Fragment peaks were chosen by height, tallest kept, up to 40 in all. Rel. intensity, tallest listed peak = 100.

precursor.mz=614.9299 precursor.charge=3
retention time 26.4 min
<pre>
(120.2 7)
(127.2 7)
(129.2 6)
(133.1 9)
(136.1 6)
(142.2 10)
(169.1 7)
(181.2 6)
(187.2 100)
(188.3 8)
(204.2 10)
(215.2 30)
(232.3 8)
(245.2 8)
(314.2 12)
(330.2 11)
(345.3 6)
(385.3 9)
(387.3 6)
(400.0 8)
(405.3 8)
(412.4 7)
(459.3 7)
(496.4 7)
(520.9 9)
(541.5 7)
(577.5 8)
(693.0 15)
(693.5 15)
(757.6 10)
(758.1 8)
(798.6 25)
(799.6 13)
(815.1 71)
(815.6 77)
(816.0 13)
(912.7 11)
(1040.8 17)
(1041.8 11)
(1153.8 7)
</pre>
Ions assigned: y2 = 204.2, y4 = 412.4, y5 = 541.5, y7 = 798.6, y7 2+ = 400.0, y8 = 912.7, y10 = 1040.8, y10 2+ = 520.9, y11 = 1153.8, y11 2+ = 577.5, y11 3+ = 385.3, y13 2+ = 693.0, y14 2+ = 757.6, y15 2+ = 815.1, b2 = 215.2, b3 = 330.2, b4 = 459.3, y1-H2O = 129.2, a2 = 187.2, y7 isotope = 799.6, y10 isotope = 1041.8
Putative IDs:
1. DVDEC[+57.0215]ALGANPC[+57.0215]EHAGK (99%)
Mods: carbamidomethylation on C5 and carbamidomethylation on C12
Chemical formula: C73H115N23O29S2
Calculated monoisotopic mass: 1841.7672 Da
Mass error: +0.3 ppm
Bond coverage: 10 of 16
Source protein: Neurogenic locus notch homolog protein 1 (Notch1, Q01705)
Location: 412-428
Neutral mass: 1841.768 Da
Termini: one end was not made by the enzyme
Residues whose order the peaks leave open: D1-V2, C5-A6, G8-A9, P11-C12, H14-A15, G16-K17

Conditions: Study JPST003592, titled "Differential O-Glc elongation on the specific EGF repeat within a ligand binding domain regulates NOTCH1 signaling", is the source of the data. Organisms in this study: Homo sapiens and Mus musculus. The study examines how O-glucose glycans on EGF repeats of Notch receptors are elongated with galactose and sialic acid, and how this site-specific elongation on NOTCH1 EGF10 affects ligand binding and signalling. Glycopeptides from NOTCH1–3 EGF repeats were mapped by mass spectrometry, together with enzyme knockouts and point mutants. Digestion protease: trypsin. The instrument was Orbitrap Fusion, and the fragmentation method was HCD. Fragment tolerance: 0.5 m/z.